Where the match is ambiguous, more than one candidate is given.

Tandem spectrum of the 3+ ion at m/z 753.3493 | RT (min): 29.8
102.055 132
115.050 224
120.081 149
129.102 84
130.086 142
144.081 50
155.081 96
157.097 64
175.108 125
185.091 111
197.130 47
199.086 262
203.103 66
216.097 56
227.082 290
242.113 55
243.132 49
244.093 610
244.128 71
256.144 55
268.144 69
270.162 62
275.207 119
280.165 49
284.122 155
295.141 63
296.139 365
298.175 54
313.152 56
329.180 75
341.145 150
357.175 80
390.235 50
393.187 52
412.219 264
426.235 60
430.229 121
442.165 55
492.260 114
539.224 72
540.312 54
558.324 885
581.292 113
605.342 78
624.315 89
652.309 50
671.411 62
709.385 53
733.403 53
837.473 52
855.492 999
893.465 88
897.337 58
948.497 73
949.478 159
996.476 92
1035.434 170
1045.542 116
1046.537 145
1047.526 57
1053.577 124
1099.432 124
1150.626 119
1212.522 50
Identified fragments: {"1035.434": "b(9)-CH4SO", "949.478": "y(9)", "120.081": "immonium F", "1046.537": "y(10)", "102.055": "immonium E", "175.108": "a(2)", "1099.432": "b(9)", "492.260": "y(4)", "185.091": "b(2)-H2O", "605.342": "y(5)", "203.103": "b(2)", "393.187": "y(3)", "1212.522": "b(10)"}
Candidates:
1. TTFESM(ox)RDDLPGSAQ(deam)IVMSR: 35%
2. TTFESM(ox)RDDLPGSAQIVMSR at M+1: 10%
3. something else: 55%
Measured neutral mass: 2257.026 Da

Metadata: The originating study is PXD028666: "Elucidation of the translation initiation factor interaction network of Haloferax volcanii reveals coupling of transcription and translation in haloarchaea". Material from Haloferax volcanii was analysed. Experimental condition: material: cytoplasmic extract, nickel affinity eluate; extract: His6-tag co-affinity isolation, tryptic digest. Digestion was done with trypsin. The measurements used LTQ Orbitrap Velos as the mass spectrometer and HCD for fragmentation.